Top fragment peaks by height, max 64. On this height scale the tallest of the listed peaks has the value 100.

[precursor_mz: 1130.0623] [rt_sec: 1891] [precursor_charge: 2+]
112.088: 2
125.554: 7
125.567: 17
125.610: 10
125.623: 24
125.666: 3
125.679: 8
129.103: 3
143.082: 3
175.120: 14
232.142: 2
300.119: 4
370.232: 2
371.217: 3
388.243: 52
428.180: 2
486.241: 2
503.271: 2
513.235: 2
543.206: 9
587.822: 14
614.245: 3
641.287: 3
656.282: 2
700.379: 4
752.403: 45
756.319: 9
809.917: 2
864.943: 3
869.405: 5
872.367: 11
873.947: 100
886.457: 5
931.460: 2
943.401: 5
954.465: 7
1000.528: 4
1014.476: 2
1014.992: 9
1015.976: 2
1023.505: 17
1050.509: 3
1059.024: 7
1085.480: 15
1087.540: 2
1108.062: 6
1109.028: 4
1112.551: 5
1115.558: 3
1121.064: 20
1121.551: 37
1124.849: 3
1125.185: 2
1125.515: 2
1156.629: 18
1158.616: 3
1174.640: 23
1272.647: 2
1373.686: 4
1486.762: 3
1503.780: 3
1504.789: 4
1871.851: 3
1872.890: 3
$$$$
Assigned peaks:
m/z 175.12: y1 +R
m/z 388.24: y3 +GR
m/z 503.27: y4 +D
m/z 1174.64: y10
m/z 752.40: y13++ +ITD
m/z 809.92: y14++ +D
m/z 873.95: y16++ +GA
m/z 931.46: y17++ +D
m/z 1023.51: y19++ +PS
m/z 1059.02: y20++ +A
m/z 143.08: b2 +AA
m/z 513.24: b6
m/z 641.29: b8 +GA
m/z 756.32: b9 +D
m/z 869.41: b10 +I
m/z 1085.48: b12 +TD
m/z 370.23: y3-H2O
m/z 371.22: y3-NH3
m/z 486.24: y4-NH3
m/z 700.38: y6-NH3
m/z 886.46: y7-NH3
m/z 1156.63: y10-H2O
m/z 1272.65: y11-NH3
m/z 1373.69: y12-NH3
m/z 1486.76: y13-NH3
m/z 864.94: y16-H2O++
m/z 1014.99: y19-NH3++
m/z 1050.51: y20-NH3++
m/z 1121.06: parent-H2O++
m/z 1121.55: parent-NH3++
m/z 300.12: int PSD
m/z 428.18: int PSDGA
m/z 543.21: int PSDGAD
m/z 112.09: R-NH3 immonium
Candidate: AAAPSDGADITDASIWTLDGRR
Est. probability: 0.99
Other possibilities: none close
Modified residues: none | Theoretical neutral mass: 2258.0927 Da | Cleavages seen: 11 of 21 | Protein match: Hemolysin-type calcium-binding repeat protein (DVU_1012, Q72DB7) | Precursor neutral mass: 2258.110 Da

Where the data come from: Organisms in this study: Nitratidesulfovibrio vulgaris str. Hildenborough and Methanococcus maripaludis S2. Conditions of this sample: material: whole cells; medium: CCMA medium, anaerobic, 37 °C; time: stationary phase. Enzyme: trypsin. Recorded with HCD fragmentation (instrument: Orbitrap Exploris 480).